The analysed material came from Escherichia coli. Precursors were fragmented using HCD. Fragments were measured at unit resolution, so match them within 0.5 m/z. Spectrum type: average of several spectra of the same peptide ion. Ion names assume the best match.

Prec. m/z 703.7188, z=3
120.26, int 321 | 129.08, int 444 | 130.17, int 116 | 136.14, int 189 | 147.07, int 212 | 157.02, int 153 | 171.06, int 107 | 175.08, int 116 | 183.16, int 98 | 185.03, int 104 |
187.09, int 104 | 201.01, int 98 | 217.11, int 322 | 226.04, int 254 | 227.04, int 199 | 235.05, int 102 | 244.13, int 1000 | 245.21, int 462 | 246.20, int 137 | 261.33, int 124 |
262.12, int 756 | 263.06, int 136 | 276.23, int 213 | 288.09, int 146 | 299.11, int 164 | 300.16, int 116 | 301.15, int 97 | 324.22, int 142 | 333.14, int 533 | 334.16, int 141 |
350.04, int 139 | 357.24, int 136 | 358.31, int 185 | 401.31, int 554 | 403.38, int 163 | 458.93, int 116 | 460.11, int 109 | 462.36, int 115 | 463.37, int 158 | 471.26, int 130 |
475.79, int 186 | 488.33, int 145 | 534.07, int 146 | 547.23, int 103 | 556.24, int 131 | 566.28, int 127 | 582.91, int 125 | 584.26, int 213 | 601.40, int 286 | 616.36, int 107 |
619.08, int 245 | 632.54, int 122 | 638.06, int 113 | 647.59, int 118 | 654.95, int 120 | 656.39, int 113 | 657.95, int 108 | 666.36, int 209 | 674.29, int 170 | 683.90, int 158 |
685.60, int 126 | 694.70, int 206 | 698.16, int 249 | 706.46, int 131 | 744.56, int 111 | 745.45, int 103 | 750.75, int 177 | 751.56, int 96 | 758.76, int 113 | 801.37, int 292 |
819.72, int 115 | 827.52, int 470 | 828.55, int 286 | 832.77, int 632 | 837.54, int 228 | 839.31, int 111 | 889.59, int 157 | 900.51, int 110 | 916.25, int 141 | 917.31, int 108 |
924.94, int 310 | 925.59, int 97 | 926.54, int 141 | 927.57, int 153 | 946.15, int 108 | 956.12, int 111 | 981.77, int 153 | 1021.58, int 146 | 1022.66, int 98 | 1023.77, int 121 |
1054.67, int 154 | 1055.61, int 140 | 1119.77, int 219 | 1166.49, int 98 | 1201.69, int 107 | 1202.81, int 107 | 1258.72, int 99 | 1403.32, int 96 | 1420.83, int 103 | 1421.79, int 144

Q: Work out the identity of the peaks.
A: [(147.07, "y1 +K"), (244.13, "y2 +P"), (357.24, "y3 +I"), (601.40, "y5 +PF"), (827.52, "y7 +PE"), (926.54, "y8 +V"), (1054.67, "y9 +K"), (1201.69, "y10 +F"), (401.31, "y10 3+"), (657.95, "y11 2+ +I"), (832.77, "y14 2+ +YGE"), (924.94, "y16 2+ +AL"), (981.77, "y17 2+ +N"), (262.12, "b2 +FN"), (333.14, "b3 +A"), (666.36, "b6 +LYG"), (129.08, "y1-H2O"), (120.26, "F immonium"), (136.14, "Y immonium"), (828.55, "y7 13C")]

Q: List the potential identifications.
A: FNALYGEIFKVPEPFIPK (0.99)

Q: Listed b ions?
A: b2, b3 and b6.